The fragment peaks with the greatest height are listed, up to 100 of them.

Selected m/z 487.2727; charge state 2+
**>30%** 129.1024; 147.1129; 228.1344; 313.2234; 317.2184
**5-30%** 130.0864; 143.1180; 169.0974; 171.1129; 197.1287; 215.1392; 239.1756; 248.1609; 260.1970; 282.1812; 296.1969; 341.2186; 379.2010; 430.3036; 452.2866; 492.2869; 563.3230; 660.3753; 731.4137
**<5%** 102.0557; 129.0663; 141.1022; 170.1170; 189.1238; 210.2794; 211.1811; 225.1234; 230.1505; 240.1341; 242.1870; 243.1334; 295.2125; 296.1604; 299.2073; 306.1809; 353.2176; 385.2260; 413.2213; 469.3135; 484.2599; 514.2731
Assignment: EIAPALMTK
Estimated confidence: 99%
Formula: C43H76N10O13S
Explained intensity: 37%
Bonds covered: 7 of 8
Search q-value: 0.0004
Protein: Large ribosomal subunit protein uL5 (rplE, P12877)
Taxon: Bacillus subtilis
Order not shown by the fragments: E1-I2
Labelled peaks:
102.0557 a1
129.1024 y1-H2O
130.0864 y1-NH3
147.1129 y1
215.1392 a2
225.1234 b2-H2O
230.1505 y2-H2O
240.1341 internal APA
243.1334 b2
248.1609 y2
282.1812 internal IAP
296.1604 b3-H2O
353.2176 internal IAPA
379.2010 y3
413.2213 internal PALM
492.2869 y4
514.2731 internal PALMT
563.3230 y5
660.3753 y6
731.4137 y7

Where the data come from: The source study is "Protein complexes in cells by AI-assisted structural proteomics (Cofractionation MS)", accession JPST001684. Species of origin: Bacillus subtilis subsp. subtilis str. 168. Sample conditions: strain: 168. Enzyme: trypsin. Instrument = Q Exactive.